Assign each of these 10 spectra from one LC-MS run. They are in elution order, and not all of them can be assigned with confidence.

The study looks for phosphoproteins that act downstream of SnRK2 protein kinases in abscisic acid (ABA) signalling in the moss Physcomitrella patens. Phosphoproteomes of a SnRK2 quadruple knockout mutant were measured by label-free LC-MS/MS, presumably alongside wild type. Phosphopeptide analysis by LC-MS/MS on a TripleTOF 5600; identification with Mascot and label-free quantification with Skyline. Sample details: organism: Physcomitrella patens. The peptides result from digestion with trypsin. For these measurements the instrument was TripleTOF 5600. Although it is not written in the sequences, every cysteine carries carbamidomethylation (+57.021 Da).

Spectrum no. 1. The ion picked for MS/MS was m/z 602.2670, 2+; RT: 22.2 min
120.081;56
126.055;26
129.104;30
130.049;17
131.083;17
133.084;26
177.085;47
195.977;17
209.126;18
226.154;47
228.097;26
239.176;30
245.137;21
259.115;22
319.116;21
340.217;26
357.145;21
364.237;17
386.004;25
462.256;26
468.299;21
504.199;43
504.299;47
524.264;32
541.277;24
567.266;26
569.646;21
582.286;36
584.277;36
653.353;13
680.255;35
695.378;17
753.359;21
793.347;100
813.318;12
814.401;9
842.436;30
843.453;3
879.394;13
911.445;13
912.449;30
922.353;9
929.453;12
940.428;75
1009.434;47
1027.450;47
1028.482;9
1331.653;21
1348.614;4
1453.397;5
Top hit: KPS(ph)TGELFSSA (likely); alternatively KPST(ph)GELFSSA (unlikely)
The fragments leave the site open.
Matched peaks (best match): y2 +SA = 177.085; y5 +LFS = 524.264; b2 +KP = 226.154; b6 = 680.255; b7 +L = 793.347; b8 +F = 940.428; b9 +S = 1027.450; b2-NH3 = 209.126; b6-H3PO4 = 582.286; b7-H3PO4 = 695.378; b8-H3PO4 = 842.436; b9-H2O = 1009.434; imm. F = 120.081

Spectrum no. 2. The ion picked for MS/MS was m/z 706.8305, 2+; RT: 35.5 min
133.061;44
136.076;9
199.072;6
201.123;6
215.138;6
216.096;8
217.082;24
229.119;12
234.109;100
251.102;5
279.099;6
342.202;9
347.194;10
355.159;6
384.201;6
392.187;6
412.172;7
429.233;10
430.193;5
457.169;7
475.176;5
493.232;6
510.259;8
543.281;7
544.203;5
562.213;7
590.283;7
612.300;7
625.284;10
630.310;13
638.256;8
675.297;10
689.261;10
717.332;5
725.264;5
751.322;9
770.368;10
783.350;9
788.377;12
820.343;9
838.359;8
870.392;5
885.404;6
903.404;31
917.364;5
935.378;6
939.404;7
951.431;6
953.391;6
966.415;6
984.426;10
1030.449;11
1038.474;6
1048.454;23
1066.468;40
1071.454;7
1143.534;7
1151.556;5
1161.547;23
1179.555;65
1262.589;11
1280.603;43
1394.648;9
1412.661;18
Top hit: LDLSGGSSADYITN (confident)
Modifications: none; Share of listed intensity explained: 78%; Specificity: one end was not made by the enzyme; Order taken from the database: L1-D2
Matched peaks: y1 +N = 133.061; y2 +T = 234.109; y3 +I = 347.194; y4 +Y = 510.259; y5 +D = 625.284; y7 +SA = 783.350; y8 +S = 870.392; y10 +GG = 984.426; y11 +S = 1071.454; b2 +LD = 229.119; b3 +L = 342.202; b4 +S = 429.233; b6 +GG = 543.281; b7 +S = 630.310; b8 +S = 717.332; b9 +A = 788.377; b10 +D = 903.404; b11 +Y = 1066.468; b12 +I = 1179.555; b13 +T = 1280.603; y2-H2O = 216.096; y2-NH3 = 217.082; y4-NH3 = 493.232; y10-H2O = 966.415; b7-H2O = 612.300; b9-H2O = 770.368; b10-H2O = 885.404; b11-H2O = 1048.454; b12-H2O = 1161.547; b13-H2O = 1262.589; a2 = 201.123; a11 = 1038.474; a12 = 1151.556; precursor = 1412.661; IT internal = 215.138; DY-CO internal = 251.102; DY internal = 279.099; imm. Y = 136.076

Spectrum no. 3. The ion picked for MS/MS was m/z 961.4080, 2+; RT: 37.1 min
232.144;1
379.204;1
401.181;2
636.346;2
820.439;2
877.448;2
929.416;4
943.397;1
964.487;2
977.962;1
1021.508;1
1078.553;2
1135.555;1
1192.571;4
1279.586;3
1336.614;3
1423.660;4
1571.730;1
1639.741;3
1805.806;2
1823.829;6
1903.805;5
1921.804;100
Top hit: PSS(ph)FSGSGGGGSGPSGSLFGR (likely); alternatively PS(ph)SFSGSGGGGSGPSGSLFGR (unlikely)
The fragments leave the site open.
Matched peaks (best match): y2 +GR = 232.144; y3 +F = 379.204; y6 +GSL = 636.346; y8 +PS = 820.439; y9 +G = 877.448; y10 +S = 964.487; y11 +G = 1021.508; y13 +GG = 1135.555; y14 +G = 1192.571; y15 +S = 1279.586; y16 +G = 1336.614; y17 +S = 1423.660; y19-H3PO4 = 1639.741; b4-H3PO4 = 401.181; precursor = 1921.804

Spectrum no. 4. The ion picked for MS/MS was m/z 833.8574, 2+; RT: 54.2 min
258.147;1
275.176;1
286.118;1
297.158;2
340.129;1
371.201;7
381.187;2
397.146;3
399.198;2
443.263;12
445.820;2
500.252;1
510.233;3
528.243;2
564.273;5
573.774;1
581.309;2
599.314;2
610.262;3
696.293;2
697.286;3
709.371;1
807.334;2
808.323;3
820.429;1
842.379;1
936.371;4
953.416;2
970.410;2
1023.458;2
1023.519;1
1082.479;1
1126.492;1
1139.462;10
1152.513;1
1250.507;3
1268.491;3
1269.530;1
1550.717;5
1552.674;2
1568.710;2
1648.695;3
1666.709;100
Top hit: GGGGGLEGEQQSS(ph)PAQK (confident)
Modifications: phosphorylation on S13; Share of listed intensity explained: 80%; Order taken from the database: G8-E9, P14-A15, Q16-K17
Matched peaks: y2 +QK = 275.176; y4 +PA = 443.263; y5 +S(ph) = 610.262; y6 +S = 697.286; y8 +QQ = 953.416; y10 +GE = 1139.462; y11 +E = 1268.491; y15 = 1552.674; b5 = 286.118; b6 +L = 399.198; b7 +E = 528.243; b10 +GEQ = 842.379; b11 +Q = 970.410; y2-NH3 = 258.147; y6-H3PO4 = 599.314; y7-H2O = 807.334; y7-NH3 = 808.323; y8-NH3 = 936.371; y11-H2O = 1250.507; b6-H2O = 381.187; b7-H2O = 510.233; b9-H2O = 696.293; b13-H3PO4 = 1126.492; precursor = 1666.709; PAQ internal = 297.158

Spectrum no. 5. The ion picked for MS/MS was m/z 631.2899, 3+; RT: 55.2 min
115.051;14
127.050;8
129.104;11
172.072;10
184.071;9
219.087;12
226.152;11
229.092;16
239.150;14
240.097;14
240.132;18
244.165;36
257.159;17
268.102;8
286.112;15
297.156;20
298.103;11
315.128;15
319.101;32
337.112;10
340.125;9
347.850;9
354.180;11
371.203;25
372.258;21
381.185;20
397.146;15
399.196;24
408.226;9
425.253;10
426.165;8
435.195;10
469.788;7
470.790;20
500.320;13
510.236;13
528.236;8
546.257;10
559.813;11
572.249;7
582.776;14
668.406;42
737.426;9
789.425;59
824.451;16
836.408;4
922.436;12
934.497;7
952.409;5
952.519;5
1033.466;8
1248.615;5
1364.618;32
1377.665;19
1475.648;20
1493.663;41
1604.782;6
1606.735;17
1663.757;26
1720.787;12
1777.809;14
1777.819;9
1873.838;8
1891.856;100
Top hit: GGGGGLEGEQQSS(ph)PAQKPK (probable)
Modifications: phosphorylation on S13; Share of listed intensity explained: 61%; Order taken from the database: G8-Q11, S12-S13, P14-A15, P18-K19
Matched peaks: y2 +PK = 244.165; y3 +K = 372.258; y4 +Q = 500.320; y6 +PA = 668.406; y8 +SS(ph) = 922.436; y12 = 1364.618; y13 +E = 1493.663; y14 +L = 1606.735; y15 +G = 1663.757; y16 +G = 1720.787; y17 +G = 1777.809; b2 +GG = 115.051; b3 +G = 172.072; b4 +G = 229.092; b5 +G = 286.112; b6 +L = 399.196; b7 +E = 528.236; y2-H2O = 226.152; y7-H3PO4 = 737.426; y8-H3PO4 = 824.451; y9-H3PO4 = 952.519; y9-NH3 = 1033.466; y13-H2O = 1475.648; b5-H2O = 268.102; b6-H2O = 381.185; b7-H2O = 510.236; b11-H2O = 952.409; a6 = 371.203; precursor = 1891.856; QK internal = 257.159; PAQ internal = 297.156; GEQ internal = 315.128

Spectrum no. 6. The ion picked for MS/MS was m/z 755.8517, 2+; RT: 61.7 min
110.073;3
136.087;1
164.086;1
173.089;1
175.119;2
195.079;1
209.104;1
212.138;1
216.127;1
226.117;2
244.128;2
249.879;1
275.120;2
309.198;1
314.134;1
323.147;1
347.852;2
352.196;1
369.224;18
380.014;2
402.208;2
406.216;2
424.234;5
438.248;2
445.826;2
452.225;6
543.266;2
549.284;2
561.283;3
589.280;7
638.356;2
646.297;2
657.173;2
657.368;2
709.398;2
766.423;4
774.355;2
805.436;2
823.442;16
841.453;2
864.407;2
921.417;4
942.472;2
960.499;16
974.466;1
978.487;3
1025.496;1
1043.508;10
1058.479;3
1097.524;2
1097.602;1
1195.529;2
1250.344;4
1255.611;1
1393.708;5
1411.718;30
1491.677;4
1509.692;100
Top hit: ATAAHHGGASLS(ph)PPR as its M+1 isotope (confident)
Modifications: phosphorylation on S12; Share of listed intensity explained: 71%; Order taken from the database: A1-T2, G8-A9, S10-L11
Matched peaks: y1 +R = 175.119; y3 +PP = 369.224; y8 = 864.407; y9 +G = 921.417; y10 +H = 1058.479; y11 +H = 1195.529; b2 +AT = 173.089; b3 +A = 244.128; b5 +AH = 452.225; b6 +H = 589.280; b7 +G = 646.297; b9 +GA = 774.355; b11 +SL = 974.466; y3-NH3 = 352.196; y4-H3PO4 = 438.248; y6-H3PO4 = 638.356; y7-H3PO4 = 709.398; y8-H3PO4 = 766.423; y9-H3PO4 = 823.442; y10-H3PO4 = 960.499; y11-H3PO4²⁺ = 549.284; b3-H2O = 226.117; b12-H3PO4 = 1043.508; a6 = 561.283; precursor = 1509.692; HGGA internal = 323.147; imm. H = 110.073

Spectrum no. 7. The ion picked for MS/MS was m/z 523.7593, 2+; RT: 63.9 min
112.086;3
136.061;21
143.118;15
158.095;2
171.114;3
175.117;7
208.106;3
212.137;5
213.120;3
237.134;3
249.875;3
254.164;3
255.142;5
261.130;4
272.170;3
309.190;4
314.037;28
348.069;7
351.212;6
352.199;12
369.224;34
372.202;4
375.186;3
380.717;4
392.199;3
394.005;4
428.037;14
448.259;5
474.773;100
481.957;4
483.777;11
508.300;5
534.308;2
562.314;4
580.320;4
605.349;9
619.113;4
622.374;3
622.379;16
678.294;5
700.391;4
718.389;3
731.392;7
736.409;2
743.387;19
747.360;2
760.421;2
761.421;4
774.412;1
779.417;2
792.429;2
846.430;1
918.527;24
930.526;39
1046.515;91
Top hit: GLSS(ph)PRPPR (likely); alternatively GLS(ph)SPRPPR (unlikely)
The fragments leave the site open.
Matched peaks (best match): y1 +R = 175.117; y2 +P = 272.170; y3 +P = 369.224; y5 +PR = 622.379; b2 +GL = 171.114; b6 = 678.294; y1-NH3 = 158.095; y2-NH3 = 255.142; y3-H2O = 351.212; y3-NH3 = 352.199; y4-NH3 = 508.300; y5-NH3 = 605.349; b6-H3PO4 = 580.320; b8-H3PO4 = 774.412; a2 = 143.118; precursor-H3PO4²⁺ = 474.773; precursor = 1046.515; imm. R-NH3 = 112.086

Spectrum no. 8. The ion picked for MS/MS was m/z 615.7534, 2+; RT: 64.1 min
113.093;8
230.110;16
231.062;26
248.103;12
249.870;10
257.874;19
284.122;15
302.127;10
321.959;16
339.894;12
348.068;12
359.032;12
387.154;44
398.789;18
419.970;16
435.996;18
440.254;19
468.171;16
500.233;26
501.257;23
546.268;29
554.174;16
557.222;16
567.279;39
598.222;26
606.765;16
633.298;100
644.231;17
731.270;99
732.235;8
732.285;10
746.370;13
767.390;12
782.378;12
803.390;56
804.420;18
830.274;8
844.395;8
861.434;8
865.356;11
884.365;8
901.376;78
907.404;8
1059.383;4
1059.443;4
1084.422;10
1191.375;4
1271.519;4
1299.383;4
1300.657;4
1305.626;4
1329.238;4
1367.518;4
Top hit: DDVGISSGS(ph)GTR (unlikely); alternatively DDVGISSGSGT(ph)R (unlikely); alternatively DDVGISS(ph)GSGTR (unlikely)
The fragments leave the site open.
Matched peaks (best match): y6 = 644.231; y7 +S = 731.270; y9 +GI = 901.376; b2 +DD = 231.062; b4 +VG = 387.154; b5 +I = 500.233; y6-H3PO4 = 546.268; y7-H3PO4 = 633.298; y8-H3PO4 = 746.370; y9-H3PO4 = 803.390; y9-NH3 = 884.365

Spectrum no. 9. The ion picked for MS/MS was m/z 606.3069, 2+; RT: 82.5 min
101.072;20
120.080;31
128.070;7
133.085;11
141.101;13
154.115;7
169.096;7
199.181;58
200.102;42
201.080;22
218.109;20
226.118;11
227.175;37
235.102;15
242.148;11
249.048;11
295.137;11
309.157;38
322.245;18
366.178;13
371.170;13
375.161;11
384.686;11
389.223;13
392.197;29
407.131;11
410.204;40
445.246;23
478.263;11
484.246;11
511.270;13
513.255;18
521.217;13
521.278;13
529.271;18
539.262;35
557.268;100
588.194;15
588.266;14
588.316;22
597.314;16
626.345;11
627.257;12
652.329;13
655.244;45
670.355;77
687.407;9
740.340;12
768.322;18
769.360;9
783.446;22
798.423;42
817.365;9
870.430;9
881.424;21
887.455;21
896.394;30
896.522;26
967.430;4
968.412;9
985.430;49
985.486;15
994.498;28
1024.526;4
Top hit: IIPAGTT(ph)FLQA (possible); alternatively IIPAGT(ph)TFLQA (possible)
The fragments leave the site open.
Matched peaks (best match): y2 +QA = 218.109; y4 +FL = 478.263; y7 +GTT(ph) = 817.365; y9 +PA = 985.430; b2 +II = 227.175; b8 = 881.424; b9 +L = 994.498; y2-H2O = 200.102; y9-H3PO4 = 887.455; y9-H2O = 967.430; y9-NH3 = 968.412; b8-H3PO4 = 783.446; b9-H3PO4 = 896.522; a2 = 199.181; PAG internal = 226.118; PAGTT(ph)F internal = 655.244; imm. Q = 101.072; imm. F = 120.080

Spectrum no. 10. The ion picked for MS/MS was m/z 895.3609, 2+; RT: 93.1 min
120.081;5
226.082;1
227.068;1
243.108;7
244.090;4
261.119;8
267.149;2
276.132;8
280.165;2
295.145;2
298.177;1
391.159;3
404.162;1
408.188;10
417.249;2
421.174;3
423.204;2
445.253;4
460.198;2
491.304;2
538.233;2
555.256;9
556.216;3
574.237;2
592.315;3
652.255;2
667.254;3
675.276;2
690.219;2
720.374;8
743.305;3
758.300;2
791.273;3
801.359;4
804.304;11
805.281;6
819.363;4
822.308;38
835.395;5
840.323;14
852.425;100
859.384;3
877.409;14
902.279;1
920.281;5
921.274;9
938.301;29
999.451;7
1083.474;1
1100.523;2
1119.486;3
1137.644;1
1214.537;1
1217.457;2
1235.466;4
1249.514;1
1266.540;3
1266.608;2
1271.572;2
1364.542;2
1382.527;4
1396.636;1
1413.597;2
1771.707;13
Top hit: TSS(ph)YGNTM(ox)PSLFFQN (unlikely); alternatively TS(ph)SYGNTM(ox)PSLFFQN (unlikely); alternatively T(ph)SSYGNTM(ox)PSLFFQN (unlikely); alternatively TSSY(ph)GNTM(ox)PSLFFQN (unlikely)
The fragments leave the site open.
Matched peaks (best match): y2 +QN = 261.119; y3 +F = 408.188; y4 +F = 555.256; y7 +PSL = 852.425; y8 +M(ox) = 999.451; y9 +T = 1100.523; y10 +N = 1214.537; y11 +G = 1271.572; b6 = 690.219; b7 +T = 791.273; b8 +M(ox) = 938.301; b11 +PSL = 1235.466; b12 +F = 1382.527; y2-H2O = 243.108; y2-NH3 = 244.090; y3-NH3 = 391.159; y4-NH3 = 538.233; y7-NH3 = 835.395; y9-NH3 = 1083.474; b4-H3PO4 = 421.174; b8-H3PO4 = 840.323; b8-H2O = 920.281; b8-NH3 = 921.274; b11-H2O = 1217.457; b12-H2O = 1364.542; FF-CO internal = 267.149; FQ internal = 276.132; PSL-H2O internal = 280.165; FF internal = 295.145; PSL internal = 298.177; FFQ internal = 423.204; PSLFF internal = 592.315; PSLFFQ internal = 720.374; imm. F = 120.081